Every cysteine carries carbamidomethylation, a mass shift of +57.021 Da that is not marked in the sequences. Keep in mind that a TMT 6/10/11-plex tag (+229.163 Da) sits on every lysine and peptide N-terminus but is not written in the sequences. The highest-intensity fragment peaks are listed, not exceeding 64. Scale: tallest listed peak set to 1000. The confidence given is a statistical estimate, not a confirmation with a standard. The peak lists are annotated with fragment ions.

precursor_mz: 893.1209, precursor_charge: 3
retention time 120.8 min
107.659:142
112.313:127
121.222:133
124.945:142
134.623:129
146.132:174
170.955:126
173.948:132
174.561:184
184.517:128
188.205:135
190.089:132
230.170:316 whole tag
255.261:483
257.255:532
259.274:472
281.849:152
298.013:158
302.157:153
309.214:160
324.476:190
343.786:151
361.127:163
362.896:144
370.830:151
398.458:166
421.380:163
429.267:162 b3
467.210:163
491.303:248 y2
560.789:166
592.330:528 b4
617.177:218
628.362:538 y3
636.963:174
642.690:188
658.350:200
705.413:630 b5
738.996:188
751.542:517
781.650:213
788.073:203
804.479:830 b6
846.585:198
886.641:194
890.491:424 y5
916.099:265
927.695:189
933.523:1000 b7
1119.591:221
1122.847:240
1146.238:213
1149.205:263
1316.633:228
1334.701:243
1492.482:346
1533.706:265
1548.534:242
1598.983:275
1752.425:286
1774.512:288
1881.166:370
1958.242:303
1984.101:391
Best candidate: AGAYLVEPNDEGENVYVHDK
Confidence: 90%
Mods: only the fixed ones
Mass error: -1.1 ppm
Share of listed intensity explained: 28%
Backbone bonds with an ion: 8 of 19
Stretches of unproven order: A1-A3, P8-V15, Y16-V17, D19-K20

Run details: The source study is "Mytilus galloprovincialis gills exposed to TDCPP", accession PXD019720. The specimen is from Mytilus galloprovincialis. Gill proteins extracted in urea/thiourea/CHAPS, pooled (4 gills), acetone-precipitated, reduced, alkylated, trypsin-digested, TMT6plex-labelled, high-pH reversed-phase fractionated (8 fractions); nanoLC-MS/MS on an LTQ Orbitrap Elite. Sample conditions: run type: fraction series; material: gills; mixed conditions: control, solvent control (acetone) and TDCPP 10 µg/L at 7 and 28 days; extract: high pH reversed-phase peptide fraction; fraction: fraction 3. The digesting enzyme was trypsin. MS/MS acquired on LTQ Orbitrap Elite.